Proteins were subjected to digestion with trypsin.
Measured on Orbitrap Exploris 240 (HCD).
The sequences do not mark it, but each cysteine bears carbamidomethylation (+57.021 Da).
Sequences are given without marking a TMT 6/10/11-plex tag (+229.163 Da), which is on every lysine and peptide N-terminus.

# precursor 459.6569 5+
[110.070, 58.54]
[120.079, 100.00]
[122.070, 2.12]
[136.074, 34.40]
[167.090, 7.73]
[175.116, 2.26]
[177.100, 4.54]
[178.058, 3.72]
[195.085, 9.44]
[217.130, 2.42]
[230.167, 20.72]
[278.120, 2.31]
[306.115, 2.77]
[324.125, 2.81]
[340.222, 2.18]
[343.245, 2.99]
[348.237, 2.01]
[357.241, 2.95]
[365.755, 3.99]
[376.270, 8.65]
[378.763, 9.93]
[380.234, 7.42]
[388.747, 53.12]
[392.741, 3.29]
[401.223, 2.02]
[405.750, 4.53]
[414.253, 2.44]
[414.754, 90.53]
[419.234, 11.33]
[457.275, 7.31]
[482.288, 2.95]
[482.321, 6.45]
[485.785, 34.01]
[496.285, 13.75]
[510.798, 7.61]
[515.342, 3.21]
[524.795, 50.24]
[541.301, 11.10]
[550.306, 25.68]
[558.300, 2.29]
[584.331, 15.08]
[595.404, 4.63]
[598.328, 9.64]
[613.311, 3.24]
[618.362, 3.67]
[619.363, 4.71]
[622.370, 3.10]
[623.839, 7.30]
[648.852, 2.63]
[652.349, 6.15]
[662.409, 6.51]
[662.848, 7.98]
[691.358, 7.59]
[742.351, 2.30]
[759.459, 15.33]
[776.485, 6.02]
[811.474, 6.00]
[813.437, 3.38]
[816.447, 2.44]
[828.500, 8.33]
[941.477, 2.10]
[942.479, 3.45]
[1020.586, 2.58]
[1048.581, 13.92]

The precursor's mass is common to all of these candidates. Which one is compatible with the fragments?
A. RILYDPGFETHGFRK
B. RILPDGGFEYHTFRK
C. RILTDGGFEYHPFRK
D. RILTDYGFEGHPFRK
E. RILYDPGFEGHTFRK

Selected: D, RILTDYGFEGHPFRK. The counts of b and y ions that match are 2 for A, 2 for B, 9 for C, 18 for D and 2 for E.

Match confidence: secure, 99%
Fragment matches:
  110.07 imm. H
  120.08 imm. F
  136.07 imm. Y
  167.09 internal GH-CO
  195.09 internal GH
  230.17 tag ion
  306.12 internal EGH-H2O
  324.13 internal EGH
  340.22 y3++
  348.24 b4-H2O++
  357.24 b4++
  376.27 y1+
  380.23 y4-NH3++
  388.75 y4++
  401.22 internal PFR
  405.75 b5-H2O++
  414.75 b5++
  457.28 y5++
  482.32 b2-NH3+
  485.79 y6++
  496.29 b6++
  515.34 y2-NH3+
  524.80 b7++
  541.30 y7-H2O++
  550.31 y7++
  595.40 b3-NH3+
  598.33 b8++
  623.84 y8++
  652.35 y9++
  662.41 y3-NH3+
  662.85 b9++
  691.36 b10++
  759.46 y4-NH3+
  776.49 y4+
  811.47 b5-NH3+
  828.50 b5+
  1020.59 a7+
  1048.58 b7+